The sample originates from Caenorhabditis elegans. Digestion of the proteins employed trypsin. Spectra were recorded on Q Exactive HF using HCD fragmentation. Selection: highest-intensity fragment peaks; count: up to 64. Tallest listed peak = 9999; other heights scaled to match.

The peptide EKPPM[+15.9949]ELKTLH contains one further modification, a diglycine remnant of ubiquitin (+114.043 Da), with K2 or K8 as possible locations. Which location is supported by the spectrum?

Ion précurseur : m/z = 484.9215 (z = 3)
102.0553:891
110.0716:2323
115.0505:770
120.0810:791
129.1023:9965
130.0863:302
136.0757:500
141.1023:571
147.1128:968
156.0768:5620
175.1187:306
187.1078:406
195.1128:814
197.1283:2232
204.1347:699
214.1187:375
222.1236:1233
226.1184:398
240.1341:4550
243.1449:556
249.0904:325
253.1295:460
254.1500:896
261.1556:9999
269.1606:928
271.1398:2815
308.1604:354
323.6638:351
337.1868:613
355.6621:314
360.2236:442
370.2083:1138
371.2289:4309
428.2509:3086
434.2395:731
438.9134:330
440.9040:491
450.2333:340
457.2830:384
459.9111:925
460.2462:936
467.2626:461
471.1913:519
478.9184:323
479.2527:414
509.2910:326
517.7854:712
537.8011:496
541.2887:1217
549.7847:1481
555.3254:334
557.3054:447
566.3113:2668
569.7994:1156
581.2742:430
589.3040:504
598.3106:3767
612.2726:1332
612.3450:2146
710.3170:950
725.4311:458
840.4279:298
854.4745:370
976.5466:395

Answer: K8 (EKPPM[+15.9949]ELK[+114.0429]TLH). The signal assigned to y8^2 at 549.7847, y9^2 at 598.3106 and y4 at 612.3450 is compatible with K8 and not with K2.

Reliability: 90%
Other candidates: EKPP[+15.9949]MELK[+114.0429]TLH, probability 5%
Fragment assignments (best match): 102.0553: a1, 110.0716: Imm-H, 156.0768: y1, 240.1341: b2-H2O, 269.1606: y2, 337.1868: b3-H2O, 355.6621: b6-H2O^2, 370.2083: y3, 434.2395: b4-H2O, 471.1913: internal PPM[+15.9949]E, 478.9184: precursor-H2O^3, 479.2527: precursor-H2O^3 isotope, 517.7854: y8-CH4SO^2, 549.7847: y8^2, 566.3113: y9-CH4SO^2, 581.2742: b5-H2O, 589.3040: y9-H2O^2, 598.3106: y9^2, 612.3450: y4, 710.3170: b6-H2O, 725.4311: y5, 854.4745: y6